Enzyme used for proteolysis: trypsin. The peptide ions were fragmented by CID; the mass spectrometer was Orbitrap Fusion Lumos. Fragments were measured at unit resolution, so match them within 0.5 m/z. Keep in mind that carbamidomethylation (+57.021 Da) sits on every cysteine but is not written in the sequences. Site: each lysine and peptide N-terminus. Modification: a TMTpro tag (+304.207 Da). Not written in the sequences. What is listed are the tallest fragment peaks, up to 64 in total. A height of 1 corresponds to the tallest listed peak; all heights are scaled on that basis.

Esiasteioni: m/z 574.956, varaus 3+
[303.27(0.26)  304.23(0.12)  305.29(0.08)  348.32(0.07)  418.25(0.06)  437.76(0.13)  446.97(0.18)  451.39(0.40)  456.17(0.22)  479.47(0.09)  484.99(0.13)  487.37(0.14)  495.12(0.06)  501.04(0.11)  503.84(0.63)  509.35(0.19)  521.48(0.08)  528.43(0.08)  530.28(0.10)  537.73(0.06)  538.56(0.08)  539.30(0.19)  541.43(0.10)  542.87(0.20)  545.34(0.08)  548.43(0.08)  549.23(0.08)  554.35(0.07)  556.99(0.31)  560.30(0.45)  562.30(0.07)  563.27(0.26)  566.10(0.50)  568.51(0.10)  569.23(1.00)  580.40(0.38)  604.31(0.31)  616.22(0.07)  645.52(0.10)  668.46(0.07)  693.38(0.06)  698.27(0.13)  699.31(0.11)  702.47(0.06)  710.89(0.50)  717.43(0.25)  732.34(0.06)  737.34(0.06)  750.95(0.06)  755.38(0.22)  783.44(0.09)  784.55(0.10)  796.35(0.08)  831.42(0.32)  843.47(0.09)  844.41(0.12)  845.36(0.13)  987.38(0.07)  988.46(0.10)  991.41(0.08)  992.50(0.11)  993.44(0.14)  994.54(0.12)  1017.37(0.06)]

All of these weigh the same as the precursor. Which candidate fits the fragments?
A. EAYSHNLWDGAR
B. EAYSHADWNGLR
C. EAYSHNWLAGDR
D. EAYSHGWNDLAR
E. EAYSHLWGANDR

A, sequence EAYSHNLWDGAR.

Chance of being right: 99%
Assigned peaks: 303.27 (y3) | 418.25 (y4) | 604.31 (y5) | 717.43 (y6) | 831.42 (y7) | 484.99 (y8++) | 528.43 (y9++) | 645.52 (y11++) | 668.46 (b3) | 755.38 (b4) | 446.97 (b5++) | 503.84 (b6++) | 560.30 (b7++) | 710.89 (b9++) | 487.37 (b2-H2O) | 737.34 (b4-H2O) | 988.46 (b6-H2O) | 569.23 (prec-H2O+++)